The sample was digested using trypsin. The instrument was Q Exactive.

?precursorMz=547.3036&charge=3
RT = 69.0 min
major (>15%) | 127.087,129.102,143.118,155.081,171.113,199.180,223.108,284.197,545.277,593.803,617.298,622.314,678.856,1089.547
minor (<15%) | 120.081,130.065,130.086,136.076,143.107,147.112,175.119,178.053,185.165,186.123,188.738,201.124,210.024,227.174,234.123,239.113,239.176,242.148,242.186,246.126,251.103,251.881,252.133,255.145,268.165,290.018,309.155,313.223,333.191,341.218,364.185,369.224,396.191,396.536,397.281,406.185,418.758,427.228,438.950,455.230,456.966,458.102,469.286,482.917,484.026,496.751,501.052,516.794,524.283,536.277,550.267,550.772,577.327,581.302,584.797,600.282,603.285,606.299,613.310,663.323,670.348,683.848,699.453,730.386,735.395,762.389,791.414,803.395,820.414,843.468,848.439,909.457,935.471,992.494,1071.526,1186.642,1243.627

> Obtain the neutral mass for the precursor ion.
Mass (neutral) 1638.889 Da, computed as (m/z − 1.00728) × 3.

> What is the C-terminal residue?
Arginine [R].

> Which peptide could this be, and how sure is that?
  AVILGPPGSGKGTVCQR (99%)

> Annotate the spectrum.
175.119 (y1), 406.185 (y3), 606.299 (y5), 663.323 (y6), 791.414 (y7), 848.439 (y8), 935.471 (y9), 992.494 (y10), 496.751 (y10++), 1089.547 (y11), 545.277 (y11++), 593.803 (y12++), 1243.627 (y13), 622.314 (y13++), 678.856 (y14++), 735.395 (y15++), 171.113 (b2), 284.197 (b3), 397.281 (b4), 1071.526 (y11-H2O), 584.797 (y12-H2O++), 613.310 (y13-H2O++), 670.348 (y14-NH3++), 143.118 (a2), 127.087 (int. GP-CO), 155.081 (int. GP), 186.123 (int. GK), 199.180 (int. IL-CO), 201.124 (int. TV), 227.174 (int. IL), 252.133 (int. GPP), 268.165 (int. LGP), 309.155 (int. GPPG), 396.191 (int. PPGSG), 427.228 (int. PGSGK), 524.283 (int. PPGSGK)

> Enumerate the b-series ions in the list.
b2, b3 and b4.

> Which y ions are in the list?
y1, y3, y5, y6, y7, y8, y9, y10, y11, y12, y13, y14 and y15.

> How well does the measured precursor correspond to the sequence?
m/z (calc) = 547.3031; error = +0.9 ppm.